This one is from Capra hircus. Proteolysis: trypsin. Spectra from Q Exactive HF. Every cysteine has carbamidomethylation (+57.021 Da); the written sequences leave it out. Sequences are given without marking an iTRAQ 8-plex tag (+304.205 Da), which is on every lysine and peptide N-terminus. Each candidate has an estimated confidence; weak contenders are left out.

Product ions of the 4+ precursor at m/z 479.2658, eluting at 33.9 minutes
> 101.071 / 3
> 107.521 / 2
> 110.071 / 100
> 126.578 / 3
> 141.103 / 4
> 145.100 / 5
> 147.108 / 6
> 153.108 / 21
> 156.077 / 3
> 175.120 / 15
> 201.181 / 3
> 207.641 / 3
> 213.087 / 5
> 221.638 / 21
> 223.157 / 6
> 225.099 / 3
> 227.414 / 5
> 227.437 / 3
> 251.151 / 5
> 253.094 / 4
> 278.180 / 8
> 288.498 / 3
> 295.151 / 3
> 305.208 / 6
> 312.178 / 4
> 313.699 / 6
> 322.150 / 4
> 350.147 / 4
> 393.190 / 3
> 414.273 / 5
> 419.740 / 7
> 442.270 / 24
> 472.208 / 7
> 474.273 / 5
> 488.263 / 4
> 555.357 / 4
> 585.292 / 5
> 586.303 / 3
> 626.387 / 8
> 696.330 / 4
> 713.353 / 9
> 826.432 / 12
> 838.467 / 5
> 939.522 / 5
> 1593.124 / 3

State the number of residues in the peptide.
It has 13 residues.

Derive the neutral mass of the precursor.
The expression (m/z − 1.00728) × 4 evaluates to 1913.034 Da.

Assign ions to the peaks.
175.120 → y1 +R
312.178 → y2 +H
472.208 → y3 +C
585.292 → y4 +I
713.353 → y5 +Q
826.432 → y6 +L
939.522 → y7 +L
442.270 → b1 +H
221.638 → b1 2+
555.357 → b2 +L
278.180 → b2 2+
626.387 → b3 +A
313.699 → b3 2+
838.467 → b5 +PD
419.740 → b5 2+
488.263 → b6 2+ +H
295.151 → y2-NH3
696.330 → y5-NH3
414.273 → a1
213.087 → int. PD
223.157 → int. HL-CO
225.099 → int. DH-CO
251.151 → int. HL
253.094 → int. DH
350.147 → int. PDH
101.071 → immonium Q
110.071 → immonium H

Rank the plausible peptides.
HLAPDHLLQICHR
Confidence in the match: 99%

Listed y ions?
y1, y2, y3, y4, y5, y6 and y7.

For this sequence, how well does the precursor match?
Theoretical m/z 479.2663; mass error -1.0 ppm.